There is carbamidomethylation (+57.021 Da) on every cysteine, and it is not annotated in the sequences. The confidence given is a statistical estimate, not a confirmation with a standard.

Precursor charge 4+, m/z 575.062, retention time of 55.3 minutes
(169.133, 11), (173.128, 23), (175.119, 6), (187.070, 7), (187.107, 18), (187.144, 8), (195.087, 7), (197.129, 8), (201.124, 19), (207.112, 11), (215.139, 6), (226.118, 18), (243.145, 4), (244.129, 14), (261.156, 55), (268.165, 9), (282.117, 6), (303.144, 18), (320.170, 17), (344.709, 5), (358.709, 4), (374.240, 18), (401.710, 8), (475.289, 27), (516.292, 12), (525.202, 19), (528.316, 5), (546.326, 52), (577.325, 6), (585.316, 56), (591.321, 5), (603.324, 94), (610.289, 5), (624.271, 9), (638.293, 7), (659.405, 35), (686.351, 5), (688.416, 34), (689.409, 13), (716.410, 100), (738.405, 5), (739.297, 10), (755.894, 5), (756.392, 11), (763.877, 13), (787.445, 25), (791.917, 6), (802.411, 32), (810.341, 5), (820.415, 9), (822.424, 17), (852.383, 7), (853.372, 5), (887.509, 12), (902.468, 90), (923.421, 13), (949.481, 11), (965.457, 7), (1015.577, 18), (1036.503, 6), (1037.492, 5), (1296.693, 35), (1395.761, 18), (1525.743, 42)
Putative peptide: YRPVSLADVSGHQDILATINK (prob. 0.99)
Formula: C101H165N29O32
Cleavages seen: 14 of 20
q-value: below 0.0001
Protein: Replication factor C subunit 3 (SMACR_08123, A0A8S8ZCJ6)
Location: 49-69
Species: Sordaria macrospora
Precursor neutral mass: 2296.219 Da
Residues whose order the peaks leave open: Y1-R2, P3-V4, S10-H12, Q13-D14, N20-K21
What each peak is:
- y2, 261.16
- y3, 374.24
- y4, 475.29
- y5, 546.33
- y6, 659.41
- y9, 1015.58
- y12, 1296.69
- y13, 1395.76
- y14++, 755.89
- b2, 320.17
- b4, 516.29
- b5, 603.32
- b6, 716.41
- b6++, 358.71
- b7, 787.45
- b8, 902.47
- b14, 1525.74
- y2-H2O, 243.15
- y2-NH3, 244.13
- y5-H2O, 528.32
- b2-NH3, 303.14
- b5-H2O, 585.32
- a6, 688.42
- int PV-CO, 169.13
- int SL-CO, 173.13
- int AD, 187.07
- int VS, 187.11
- int TI-CO, 187.14
- int GH, 195.09
- int PV, 197.13
- int SL, 201.12
- int TI, 215.14
- int SGH, 282.12

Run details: Species of origin: Sordaria macrospora. Proteolytic enzyme: trypsin.